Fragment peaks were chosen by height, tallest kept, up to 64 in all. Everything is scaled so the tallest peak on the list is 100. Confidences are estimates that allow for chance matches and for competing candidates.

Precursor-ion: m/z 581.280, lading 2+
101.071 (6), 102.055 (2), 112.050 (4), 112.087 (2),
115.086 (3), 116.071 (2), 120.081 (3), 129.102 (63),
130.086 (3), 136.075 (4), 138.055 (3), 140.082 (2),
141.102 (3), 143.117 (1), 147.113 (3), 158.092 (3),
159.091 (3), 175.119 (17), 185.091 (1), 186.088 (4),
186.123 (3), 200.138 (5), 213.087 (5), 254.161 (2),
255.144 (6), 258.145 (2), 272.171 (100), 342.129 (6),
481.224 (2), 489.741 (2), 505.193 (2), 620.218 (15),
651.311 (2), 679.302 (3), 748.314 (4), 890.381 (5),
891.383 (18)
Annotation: 102.055 -> imm(E), 112.087 -> imm(R-NH3), 115.086 -> a2, 136.075 -> imm(Y), 158.092 -> y1-NH3, 175.119 -> y1, 185.091 -> internal-PD-CO, 200.138 -> internal-AK, 213.087 -> internal-PD, 254.161 -> y2-H2O, 255.144 -> y2-NH3, 272.171 -> y2, 342.129 -> internal-PDE, 505.193 -> internal-PDEY, 620.218 -> internal-PDEYD, 679.302 -> y5, 890.381 -> b8, 891.383 -> y7
Sequences that fit:
1) AAKPDEYDPR | likely
Precursor neutral mass: 1160.545 Da

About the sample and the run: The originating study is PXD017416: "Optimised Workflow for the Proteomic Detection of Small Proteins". Sample source (organism): Bacillus subtilis subsp. subtilis str. 168. Recorded for this sample: strain: 168 trp+; material: cells (intracellular proteins); extract: Lys-C digest; method: Q Exactive, HCD. MS2 fragmentation method: HCD.